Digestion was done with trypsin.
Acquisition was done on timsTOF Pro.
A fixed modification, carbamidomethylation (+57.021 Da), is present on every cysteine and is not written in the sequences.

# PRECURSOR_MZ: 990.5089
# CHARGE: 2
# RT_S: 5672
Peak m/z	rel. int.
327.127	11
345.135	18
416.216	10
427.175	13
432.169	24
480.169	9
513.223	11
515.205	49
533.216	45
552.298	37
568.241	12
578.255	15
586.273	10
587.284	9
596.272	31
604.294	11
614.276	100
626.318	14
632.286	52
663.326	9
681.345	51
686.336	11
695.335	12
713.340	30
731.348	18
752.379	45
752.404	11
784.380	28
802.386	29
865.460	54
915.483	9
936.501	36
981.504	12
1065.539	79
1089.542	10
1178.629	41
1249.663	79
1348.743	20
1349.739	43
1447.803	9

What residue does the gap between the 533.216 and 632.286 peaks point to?
That is a gap of 99.070, so it matches valine (V) (residue mass 99.068).

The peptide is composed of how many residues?
Peptide length = 18 residues.

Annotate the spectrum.
y4+: 552.298
y5+ +E: 681.345
y6+ +A: 752.379
y7+ +L: 865.460
y8+ +A: 936.501
y9+ +E: 1065.539
y10+ +L: 1178.629
y11+ +A: 1249.663
y12+ +V: 1348.743
y13+ +V: 1447.803
b4+: 432.169
b5+ +T: 533.216
b6+ +V: 632.286
b7+ +V: 731.348
b8+ +A: 802.386
b9+ +L: 915.483
y5-H2O+: 663.326
b5-H2O+: 515.205
b6-H2O+: 614.276
b7-H2O+: 713.340
b8-H2O+: 784.380
a6+: 604.294
p-H2O++: 981.504

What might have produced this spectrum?
* STQDTVVALEALAEYELK, 99%

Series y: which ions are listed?
y4, y5, y6, y7, y8, y9, y10, y11, y12 and y13.

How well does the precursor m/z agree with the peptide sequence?
The calculated m/z is 990.5122, so the error is -3.4 ppm.

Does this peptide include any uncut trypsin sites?
None were missed.